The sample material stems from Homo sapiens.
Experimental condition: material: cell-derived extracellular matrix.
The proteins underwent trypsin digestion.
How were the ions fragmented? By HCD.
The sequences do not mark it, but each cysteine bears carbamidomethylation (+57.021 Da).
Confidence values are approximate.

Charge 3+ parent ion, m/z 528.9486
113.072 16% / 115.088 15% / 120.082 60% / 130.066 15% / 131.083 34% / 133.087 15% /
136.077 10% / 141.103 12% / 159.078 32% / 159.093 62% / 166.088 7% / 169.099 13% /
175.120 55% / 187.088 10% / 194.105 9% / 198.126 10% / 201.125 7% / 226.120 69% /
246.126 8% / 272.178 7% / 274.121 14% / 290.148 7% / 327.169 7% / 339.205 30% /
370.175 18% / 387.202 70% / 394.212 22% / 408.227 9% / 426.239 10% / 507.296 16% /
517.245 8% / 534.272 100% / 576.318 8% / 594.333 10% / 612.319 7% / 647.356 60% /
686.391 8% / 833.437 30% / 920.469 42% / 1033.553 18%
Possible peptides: {"GTPAPQISWIFPDR": "99%"}
Precursor error: +9.0 ppm
Share of listed intensity explained: 88%
Bonds covered: 10 of 13
Neutral mass: 1583.824 Da
Order not shown by the fragments: G1-T2, P3-A4, P5-Q6
Ion assignments:
120.08: immonium F
131.08: a(2)
141.10: internal PA-28
159.08: b(2)
159.09: immonium W
169.10: internal PA
175.12: y(1)
194.11: y(3)(2+)
198.13: internal PQ-28
201.13: internal IS
226.12: internal PQ
246.13: internal SW-28
274.12: internal SW
290.15: y(2)
327.17: b(4)
339.21: internal PQI
370.18: y(3)-17
387.20: y(3)
394.21: internal PAPQ
426.24: internal PQIS
507.30: internal PAPQI
517.25: y(4)-17
534.27: y(4)
594.33: internal PAPQIS
612.32: internal PQISW
647.36: y(5)
833.44: y(6)
920.47: y(7)
1033.55: y(8)